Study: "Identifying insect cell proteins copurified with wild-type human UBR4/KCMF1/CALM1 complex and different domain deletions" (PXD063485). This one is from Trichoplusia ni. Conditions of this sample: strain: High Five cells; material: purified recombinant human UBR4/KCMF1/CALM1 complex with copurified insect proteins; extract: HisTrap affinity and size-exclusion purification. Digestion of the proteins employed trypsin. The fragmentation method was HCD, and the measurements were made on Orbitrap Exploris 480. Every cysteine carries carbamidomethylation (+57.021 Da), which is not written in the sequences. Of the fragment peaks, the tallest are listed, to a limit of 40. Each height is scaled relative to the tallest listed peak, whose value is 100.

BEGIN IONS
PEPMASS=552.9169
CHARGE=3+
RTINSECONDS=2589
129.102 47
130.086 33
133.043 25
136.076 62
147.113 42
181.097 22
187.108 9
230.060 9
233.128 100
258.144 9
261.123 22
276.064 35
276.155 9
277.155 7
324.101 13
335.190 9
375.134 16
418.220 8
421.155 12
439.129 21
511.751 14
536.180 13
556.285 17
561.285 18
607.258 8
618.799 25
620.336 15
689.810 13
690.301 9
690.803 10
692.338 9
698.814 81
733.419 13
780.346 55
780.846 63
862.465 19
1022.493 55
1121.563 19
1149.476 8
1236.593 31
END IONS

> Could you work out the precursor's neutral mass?
Neutral mass: 1655.729 Da; formula: (m/z − 1.00728) × 3.

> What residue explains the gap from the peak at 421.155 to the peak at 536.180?
The difference is 115.025, which corresponds to aspartate (D), residue mass 115.027.

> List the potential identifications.
PYCDVCEIRESTK
Conf.: secure, 99%

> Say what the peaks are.
a2 at 233.13; y11^2 at 698.81; y12^2 13C at 780.85; immonium Y at 136.08; y8 at 1022.49; y12^2 at 780.35; y1-H2O at 129.10; y1 at 147.11; internal CD at 276.06; y1-NH3 at 130.09; y10 at 1236.59; immonium C(cam) at 133.04; y10^2 at 618.80; b2 at 261.12; internal YCD at 439.13; y9 at 1121.56; y7 at 862.47; y9^2 at 561.29; internal CDV at 375.13; y5 at 620.34; y8^2 at 511.75; y6 at 733.42; y11-H2O^2 at 689.81; internal YC at 324.10; b4 at 536.18; b3 at 421.16; y11-NH3^2 13C at 690.80; y3 at 335.19; y11-NH3^2 at 690.30

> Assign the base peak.
What appears at m/z 233.128 is a2, namely the first 2 residues (PY), charge 1+, minus CO.